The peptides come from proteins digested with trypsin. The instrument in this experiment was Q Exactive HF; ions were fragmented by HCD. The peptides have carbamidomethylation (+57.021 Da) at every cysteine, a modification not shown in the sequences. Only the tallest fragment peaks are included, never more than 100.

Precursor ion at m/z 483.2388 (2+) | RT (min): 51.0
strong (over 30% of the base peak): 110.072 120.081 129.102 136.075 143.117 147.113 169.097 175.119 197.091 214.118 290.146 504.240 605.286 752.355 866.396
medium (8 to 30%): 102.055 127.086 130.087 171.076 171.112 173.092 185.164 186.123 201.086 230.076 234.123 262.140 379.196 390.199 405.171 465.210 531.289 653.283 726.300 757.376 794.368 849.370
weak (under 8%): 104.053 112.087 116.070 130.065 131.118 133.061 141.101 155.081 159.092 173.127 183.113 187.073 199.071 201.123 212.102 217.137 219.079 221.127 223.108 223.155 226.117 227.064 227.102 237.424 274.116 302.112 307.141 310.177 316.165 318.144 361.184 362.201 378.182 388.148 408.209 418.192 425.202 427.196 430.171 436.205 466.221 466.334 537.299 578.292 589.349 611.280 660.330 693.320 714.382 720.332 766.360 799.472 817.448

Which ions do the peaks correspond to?
175.119 = y(1) +R; 290.146 = y(2) +D; 405.171 = y(3) +D; 504.240 = y(4) +V; 605.286 = y(5) +T; 752.355 = y(6) +F; 866.396 = y(7) +N; 214.118 = b(2) +VN; 361.184 = b(3) +F; 388.148 = y(3)-17; 849.370 = y(7)-17; 197.091 = b(2)-17; 186.123 = a(2); 173.127 = int(TV-28); 183.113 = int(TV-18); 201.123 = int(TV); 112.087 = immonium R-17; 120.081 = immonium F

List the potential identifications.
VNFTVDDR
Posterior probability: 99%
Lower-ranked matches: none found

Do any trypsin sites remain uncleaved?
None.

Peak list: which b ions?
b2 and b3.

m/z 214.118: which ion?
The peak at m/z 214.118 is the ion b(2), which here means the first 2 residues (VN), charge 1+.